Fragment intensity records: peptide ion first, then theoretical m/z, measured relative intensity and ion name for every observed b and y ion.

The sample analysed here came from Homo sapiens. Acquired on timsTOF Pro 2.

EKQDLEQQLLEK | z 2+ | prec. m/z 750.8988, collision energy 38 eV
258.145 77 b2
386.203 100 b3
389.239 78 y3
501.230 73 b4
502.324 90 y4
614.314 73 b5
630.382 84 y5
743.357 81 b6
758.441 94 y6
887.483 58 y7
999.474 93 b8
1000.567 54 y8
1112.558 69 b9
1115.594 76 y9
1225.642 78 b10
1243.653 98 y10

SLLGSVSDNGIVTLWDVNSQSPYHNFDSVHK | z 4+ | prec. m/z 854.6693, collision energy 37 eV
314.207 30 b3
458.261 59 b5
470.272 41 y4
585.299 37 y5
622.296 54 y10^2
644.361 22 b7
729.842 58 y12^2
732.367 24 y6
773.358 38 y13^2
830.379 68 y14^2
873.431 15 b9
879.913 78 y15^2
930.453 41 b10
937.427 48 y16^2
1030.466 100 y17^2
1043.537 28 b11
1087.009 47 y18^2
1137.532 55 y19^2
1187.067 16 y20^2
1243.585 27 y10
1243.609 31 y21^2
1243.653 22 b13
1272.119 41 y22^2
1356.737 14 b14

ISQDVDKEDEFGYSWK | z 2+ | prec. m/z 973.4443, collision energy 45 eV
420.224 100 y3
444.209 57 b4
543.277 31 b5
583.287 62 y4
640.309 67 y5
658.304 92 b6
787.377 76 y6
916.420 69 y7
1031.447 22 y8
1160.490 72 y9

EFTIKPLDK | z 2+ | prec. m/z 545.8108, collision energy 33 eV
262.140 81 y2
375.224 94 y3
472.277 70 y4
600.372 78 y5
713.456 100 y6
814.503 81 y7

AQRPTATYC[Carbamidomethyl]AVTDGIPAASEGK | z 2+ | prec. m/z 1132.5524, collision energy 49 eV
356.204 84 b3
491.246 37 y5
659.336 100 y7
726.389 53 b7
772.420 42 y8
829.441 44 y9
1120.520 38 b10
1320.636 16 b12
1435.663 45 b13

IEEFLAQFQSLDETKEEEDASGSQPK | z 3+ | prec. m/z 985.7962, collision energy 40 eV
372.177 72 b3
516.278 36 y5
519.245 41 b4
632.329 31 b5
703.326 44 y13^2
703.366 39 b6
789.374 37 y8
831.425 69 b7
890.444 65 b15^2
918.416 53 y9
989.448 100 y18^2
1047.459 28 y10
1062.982 9 y19^2
1127.011 33 y20^2
1162.530 73 y21^2

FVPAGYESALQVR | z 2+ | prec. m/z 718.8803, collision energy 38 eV
586.367 100 y5
673.399 69 y6
802.442 49 y7
965.505 97 y8
1022.527 44 y9
1093.564 45 y10
1190.616 63 y11

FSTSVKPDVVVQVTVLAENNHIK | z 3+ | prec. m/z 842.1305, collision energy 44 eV
260.197 27 y2
397.256 59 y3
423.187 45 b4
481.253 25 b9^2
511.299 68 y4
522.256 47 b5
530.787 58 b10^2
625.342 42 y5
644.351 56 b12^2
683.378 40 y12^2
693.885 27 b13^2
744.409 64 b14^2
754.384 24 y6
782.446 50 y14^2
825.421 36 y7
862.430 47 b8
886.004 47 b17^2
938.020 46 y17^2
938.505 47 y8
961.499 42 b9
1037.574 50 y9
1051.602 49 y19^2
1060.567 100 b10
1138.621 50 y10
1159.636 46 b11
1189.639 34 b22^2
1237.690 33 y11

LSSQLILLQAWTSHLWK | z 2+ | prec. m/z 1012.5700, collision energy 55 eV
333.192 94 y2
416.214 89 b4
529.298 80 b5
583.335 88 y4
642.382 94 b6
670.367 66 y5
755.466 59 b7
868.550 100 b8
957.494 26 y7
1028.531 54 y8
1156.590 84 y9
1269.674 67 y10
1382.758 20 y11
1495.842 69 y12

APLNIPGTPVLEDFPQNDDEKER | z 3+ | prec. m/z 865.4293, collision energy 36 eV
304.162 53 y2
396.224 61 b4
509.308 100 b5
561.299 39 y4
565.757 79 y9^2
639.291 80 y10^2
764.430 42 b8
791.353 31 y6
915.929 37 y15^2
960.551 20 b10
994.963 32 y17^2
1043.490 57 y18^2
1100.032 46 y19^2
1130.507 21 y9
1157.053 49 y20^2
1213.595 36 y21^2
1464.773 50 b14

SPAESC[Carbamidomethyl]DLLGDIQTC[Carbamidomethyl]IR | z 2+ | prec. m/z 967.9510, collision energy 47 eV
256.129 37 b3
385.172 81 b4
448.234 59 y3
472.204 32 b5
549.281 100 y4
632.234 50 b6
677.340 27 y5
747.261 95 b7
790.424 65 y6
860.345 64 b8
905.451 46 y7
962.472 89 y8
973.430 37 b9
1030.451 36 b10
1075.556 27 y9
1145.478 31 b11
1188.641 26 y10
1258.562 32 b12
1303.667 31 y11
1463.698 26 y12
1550.730 23 y13